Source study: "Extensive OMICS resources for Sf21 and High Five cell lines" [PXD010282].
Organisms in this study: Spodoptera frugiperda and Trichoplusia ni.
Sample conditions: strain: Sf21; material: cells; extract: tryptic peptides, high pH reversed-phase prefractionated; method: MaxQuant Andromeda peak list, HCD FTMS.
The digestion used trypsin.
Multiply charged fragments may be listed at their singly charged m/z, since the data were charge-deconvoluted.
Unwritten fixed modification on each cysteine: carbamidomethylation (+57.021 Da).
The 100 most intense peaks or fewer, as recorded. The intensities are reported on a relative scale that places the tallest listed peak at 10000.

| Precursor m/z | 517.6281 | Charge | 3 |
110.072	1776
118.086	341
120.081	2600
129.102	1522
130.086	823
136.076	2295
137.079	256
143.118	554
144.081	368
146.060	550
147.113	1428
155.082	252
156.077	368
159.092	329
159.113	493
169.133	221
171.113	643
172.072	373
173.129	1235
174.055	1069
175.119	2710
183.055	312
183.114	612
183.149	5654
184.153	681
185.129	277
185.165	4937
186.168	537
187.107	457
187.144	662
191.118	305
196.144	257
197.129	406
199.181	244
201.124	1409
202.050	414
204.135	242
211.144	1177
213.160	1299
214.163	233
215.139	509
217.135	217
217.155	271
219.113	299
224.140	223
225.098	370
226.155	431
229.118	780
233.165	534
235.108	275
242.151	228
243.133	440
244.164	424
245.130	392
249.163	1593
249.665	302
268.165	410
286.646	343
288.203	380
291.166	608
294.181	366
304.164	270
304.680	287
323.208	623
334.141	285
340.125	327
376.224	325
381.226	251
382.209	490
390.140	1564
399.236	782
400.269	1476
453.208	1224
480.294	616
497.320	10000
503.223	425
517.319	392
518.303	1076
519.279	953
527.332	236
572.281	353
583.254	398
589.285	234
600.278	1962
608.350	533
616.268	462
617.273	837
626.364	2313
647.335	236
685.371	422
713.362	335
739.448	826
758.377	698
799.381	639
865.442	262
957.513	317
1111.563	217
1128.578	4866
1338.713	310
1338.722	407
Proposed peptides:
1. VLPIGNW(+31.99)IEPPKR (good)
Explained intensity: 45% | Bonds covered: 8 of 12 | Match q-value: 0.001
Ions assigned: immonium W 159.09; y1 175.12; a2 185.17; a2 13C 186.17; b2 213.16; b2 13C 214.16; y4^2 249.16; y4^2 13C 249.67; internal-PIG 268.17; y5-18^2 304.68; internal-PPK 323.21; internal-PIGN 382.21; internal-GNW(+31.99) 390.14; y3 400.27; y4-17 480.29; y4 497.32; internal-IGNW(+31.99) 503.22; internal-PIGNW(+31.99) 600.28; y5-18 608.35; y5 626.36; internal-PIGNW(+31.99)I 713.36; y6 739.45; y7 957.51; y9-17 1111.56; y9 1128.58; y11 1338.71